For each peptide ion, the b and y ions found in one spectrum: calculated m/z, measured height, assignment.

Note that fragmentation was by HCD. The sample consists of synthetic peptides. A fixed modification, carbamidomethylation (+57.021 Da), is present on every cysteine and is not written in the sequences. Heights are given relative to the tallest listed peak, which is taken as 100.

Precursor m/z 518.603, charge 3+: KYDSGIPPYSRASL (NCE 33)
{132.1019, 3} [y1];
{292.1656, 1} [b2];
{397.2138, 29} [y7++];
{407.1925, 4} [b3];
{445.7402, 100} [y8++];
{533.3042, 8} [y5];
{551.2460, 14} [b5];
{664.3301, 42} [b6];
{696.3675, 16} [y6];
{793.4203, 64} [y7];
{890.4730, 11} [y8]

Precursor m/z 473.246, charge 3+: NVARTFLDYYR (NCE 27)
{175.1190, 2} [y1];
{214.1186, 5} [b2];
{308.6399, 1} [y4++];
{338.1823, 5} [y2];
{365.1819, 1} [y5++];
{501.2456, 15} [y3];
{542.3045, 1} [b5];
{567.2905, 3} [y8++];
{602.8091, 100} [y9++];
{616.2725, 28} [y4];
{652.3433, 11} [y10++];
{689.3729, 4} [b6];
{729.3566, 6} [y5]

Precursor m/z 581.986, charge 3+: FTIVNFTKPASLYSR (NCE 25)
{175.1190, 2} [y1];
{249.1234, 28} [b2];
{362.2074, 5} [b3];
{397.2138, 9} [y7++];
{425.2143, 3} [y3];
{461.2613, 5} [y8++];
{511.7851, 4} [y9++];
{538.2984, 2} [y4];
{560.3135, 1} [b10++];
{575.3188, 3} [b5];
{585.3193, 14} [y10++];
{625.3304, 5} [y5];
{642.3408, 54} [y11++];
{691.8750, 74} [y12++];
{696.3675, 2} [y6];
{722.3872, 2} [b6];
{748.4170, 100} [y13++];
{793.4203, 38} [y7];
{798.9409, 38} [y14++];
{823.4349, 1} [b7];
{921.5153, 3} [y8];
{1022.5629, 4} [y9]

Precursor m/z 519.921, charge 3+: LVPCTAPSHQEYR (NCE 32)
{175.1190, 10} [y1];
{213.1598, 28} [b2];
{338.1823, 28} [y2];
{366.6748, 14} [y5++];
{410.1908, 4} [y6++];
{458.7172, 66} [y7++];
{467.2249, 16} [y3];
{494.2358, 24} [y8++];
{544.7596, 32} [y9++];
{595.2834, 40} [y4];
{624.7750, 72} [y10++];
{673.3013, 78} [y11++];
{732.3423, 12} [y5];
{819.3744, 12} [y6];
{916.4272, 100} [y7];
{987.4643, 24} [y8];
{1088.5120, 32} [y9];
{1248.5426, 6} [y10]

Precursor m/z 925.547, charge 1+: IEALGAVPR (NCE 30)
{175.1190, 17} [y1];
{243.1339, 10} [b2];
{272.1717, 53} [y2];
{314.1711, 26} [b3];
{484.2766, 11} [b5];
{499.2987, 10} [y5];
{555.3137, 47} [b6];
{654.3821, 23} [b7];
{683.4199, 100} [y7]

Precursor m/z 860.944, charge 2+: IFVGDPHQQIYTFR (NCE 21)
{175.1190, 7} [y1];
{261.1598, 28} [b2];
{322.1874, 5} [y2];
{360.2282, 7} [b3];
{417.2496, 2} [b4];
{423.2350, 11} [y3];
{532.2766, 56} [b5];
{546.7829, 3} [y8++];
{586.2984, 16} [y4];
{595.3093, 100} [y9++];
{652.8228, 6} [y10++];
{681.3335, 33} [y11++];
{699.3824, 5} [y5];
{730.8677, 53} [y12++];
{766.3882, 7} [b7];
{804.4019, 16} [y13++];
{827.4410, 12} [y6];
{894.4468, 8} [b8];
{955.4996, 10} [y7];
{1022.5054, 5} [b9];
{1092.5585, 5} [y8];
{1135.5895, 13} [b10];
{1189.6113, 81} [y9];
{1298.6528, 8} [b11];
{1304.6382, 3} [y10];
{1361.6597, 12} [y11];
{1399.7004, 4} [b12];
{1460.7281, 5} [y12];
{1546.7689, 5} [b13]

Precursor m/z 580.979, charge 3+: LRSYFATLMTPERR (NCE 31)
{166.1137, 100} [y2++];
{175.1190, 33} [y1];
{557.3154, 33} [y4];
{641.3367, 17} [b11++];
{658.3631, 33} [y5];
{736.3718, 33} [y12++];
{839.4410, 17} [b7]

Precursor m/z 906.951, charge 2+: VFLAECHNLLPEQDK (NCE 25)
{147.1128, 8} [y1];
{247.1441, 13} [b2];
{360.2282, 8} [b3];
{390.1983, 11} [y3];
{616.2937, 100} [y5];
{627.3008, 8} [y10++];
{727.3406, 10} [y12++];
{729.3777, 14} [y6];
{783.8827, 19} [y13++];
{857.3975, 6} [b7];
{956.5048, 11} [y8];
{971.4404, 8} [b8];
{1084.5244, 24} [b9];
{1093.5636, 16} [y9];
{1197.6085, 85} [b10];
{1253.5942, 11} [y10];
{1382.6368, 11} [y11];
{1423.7039, 8} [b12];
{1453.6740, 5} [y12];
{1551.7625, 5} [b13]

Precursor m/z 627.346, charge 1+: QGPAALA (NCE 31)
{186.0873, 3} [b2];
{203.1390, 3} [y2];
{274.1761, 10} [y3];
{283.1401, 10} [b3];
{354.1772, 27} [b4];
{425.2143, 100} [b5];
{442.2660, 73} [y5];
{499.2875, 10} [y6];
{538.2984, 93} [b6]

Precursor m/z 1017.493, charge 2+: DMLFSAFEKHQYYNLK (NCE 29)
{147.1128, 25} [y1];
{247.0747, 100} [b2];
{260.1969, 25} [y2];
{360.1588, 100} [b3];
{374.2398, 25} [y3];
{507.2272, 25} [b4];
{537.3031, 25} [y4];
{665.2963, 12} [b6];
{700.3665, 38} [y5];
{720.8671, 25} [y11++];
{749.3452, 12} [b12++];
{764.3832, 38} [y12++];
{828.4250, 25} [y6];
{837.9174, 62} [y13++];
{887.8983, 25} [b14++];
{894.4594, 50} [y14++];
{944.4404, 38} [b15++];
{959.9797, 38} [y15++];
{965.4839, 62} [y7];
{1093.5789, 38} [y8];
{1222.6215, 25} [y9];
{1369.6899, 25} [y10]

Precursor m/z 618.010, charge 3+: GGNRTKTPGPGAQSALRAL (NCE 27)
{358.1959, 10} [b7++];
{435.2330, 10} [b9++];
{492.2853, 60} [y10++];
{543.3613, 10} [y5];
{547.7887, 20} [b12++];
{569.3224, 100} [y12++];
{611.8180, 30} [b13++];
{614.3369, 20} [b6];
{619.8462, 20} [y13++];
{630.3933, 40} [y6];
{715.3846, 40} [b7];
{758.4519, 30} [y7];
{829.4890, 20} [y8];
{869.4588, 30} [b9];
{886.5105, 20} [y9];
{983.5632, 10} [y10];
{1040.5847, 20} [y11]

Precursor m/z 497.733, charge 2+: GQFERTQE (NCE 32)
{148.0604, 9} [y1];
{186.0873, 34} [b2];
{276.1190, 1} [y2];
{333.1557, 2} [b3];
{360.1772, 1} [b6++];
{377.1667, 1} [y3];
{533.2678, 13} [y4];
{618.2994, 4} [b5];
{662.3104, 32} [y5];
{719.3471, 2} [b6];
{809.3788, 100} [y6];
{847.4057, 4} [b7]

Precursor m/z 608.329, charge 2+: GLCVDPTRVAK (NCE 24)
{147.1128, 14} [y1];
{171.1128, 8} [b2];
{218.1499, 9} [y2];
{317.2183, 4} [y3];
{331.1435, 58} [b3];
{336.2136, 1} [y6++];
{430.2119, 10} [b4];
{443.2613, 1} [y8++];
{450.2238, 6} [b8++];
{473.3195, 2} [y4];
{499.7580, 4} [b9++];
{523.2766, 89} [y9++];
{535.2766, 7} [b10++];
{545.2388, 29} [b5];
{574.3671, 2} [y5];
{579.8186, 5} [y10++];
{671.4199, 100} [y6];
{786.4468, 52} [y7];
{885.5153, 30} [y8];
{899.4404, 7} [b8];
{998.5088, 8} [b9];
{1045.5459, 11} [y9];
{1069.5459, 17} [b10]

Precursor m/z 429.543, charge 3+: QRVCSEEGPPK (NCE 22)
{147.1128, 22} [y1];
{171.1128, 7} [y3++];
{199.6235, 10} [y4++];
{244.1656, 26} [y2];
{272.6367, 20} [b4++];
{285.1670, 15} [b2];
{316.1527, 13} [b5++];
{341.2183, 32} [y3];
{380.6740, 25} [b6++];
{384.2354, 18} [b3];
{398.2398, 100} [y4];
{445.1953, 16} [b7++];
{501.7317, 11} [y9++];
{527.2824, 100} [y5];
{544.2661, 28} [b4];
{579.7822, 13} [y10++];
{631.2980, 16} [b5];
{656.3250, 34} [y6];
{743.3570, 39} [y7];
{760.3406, 22} [b6]